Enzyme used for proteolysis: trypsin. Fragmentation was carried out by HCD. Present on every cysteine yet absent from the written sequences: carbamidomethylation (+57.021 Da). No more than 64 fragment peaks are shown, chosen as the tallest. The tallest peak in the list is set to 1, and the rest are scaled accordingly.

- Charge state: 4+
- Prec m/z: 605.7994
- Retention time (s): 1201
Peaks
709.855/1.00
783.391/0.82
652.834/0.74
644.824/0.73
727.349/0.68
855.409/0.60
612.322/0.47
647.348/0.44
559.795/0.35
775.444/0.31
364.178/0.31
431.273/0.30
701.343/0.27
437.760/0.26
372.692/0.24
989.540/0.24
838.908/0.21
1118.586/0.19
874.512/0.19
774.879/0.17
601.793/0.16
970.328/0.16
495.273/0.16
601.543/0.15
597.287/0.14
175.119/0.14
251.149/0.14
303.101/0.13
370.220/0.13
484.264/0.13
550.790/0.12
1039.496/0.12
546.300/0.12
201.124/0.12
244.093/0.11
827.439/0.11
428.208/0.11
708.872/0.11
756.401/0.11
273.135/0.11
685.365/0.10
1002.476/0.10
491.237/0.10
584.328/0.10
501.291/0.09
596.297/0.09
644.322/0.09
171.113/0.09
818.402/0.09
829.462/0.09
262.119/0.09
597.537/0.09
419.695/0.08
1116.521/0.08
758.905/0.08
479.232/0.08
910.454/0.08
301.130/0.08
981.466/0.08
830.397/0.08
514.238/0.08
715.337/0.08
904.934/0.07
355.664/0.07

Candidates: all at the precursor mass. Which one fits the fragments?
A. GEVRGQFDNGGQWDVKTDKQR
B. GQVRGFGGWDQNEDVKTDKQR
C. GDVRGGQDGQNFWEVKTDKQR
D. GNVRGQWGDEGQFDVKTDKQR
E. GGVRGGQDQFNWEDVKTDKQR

Best fit: E
Matched b and y ions per candidate: 9 for A, 11 for B, 8 for C, 15 for D and 24 for E.

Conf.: confident
Labelled peaks: y11(2+) (709.855); y12(2+) (783.391); y10(2+) (652.834); b8 (727.349); b9 (855.409); b7 (612.322); y5 (647.348); y9(2+) (559.795); y6 (775.444); b8(2+) (364.178); y3 (431.273); y11-NH3(2+) (701.343); y7(2+) (437.760); y8 (989.540); y13-NH3(2+) (838.908); y9 (1118.586); y7 (874.512); y12-NH3(2+) (774.879); p-NH3(4+) M+1 (601.793); y8(2+) (495.273); p-NH3(4+) (601.543); y1 (175.119); b4 (370.220); b6 (484.264); y9-H2O(2+) (550.790); y4 (546.300); internal QD (244.093); b9(2+) (428.208); internal NW-CO (273.135); b10 (1002.476); a7 (584.328); y10-NH3(2+) (644.322); internal FN (262.119); b9-NH3(2+) (419.695); b11 (1116.521); internal NW (301.130); y14(2+) (904.934); b8-NH3(2+) (355.664)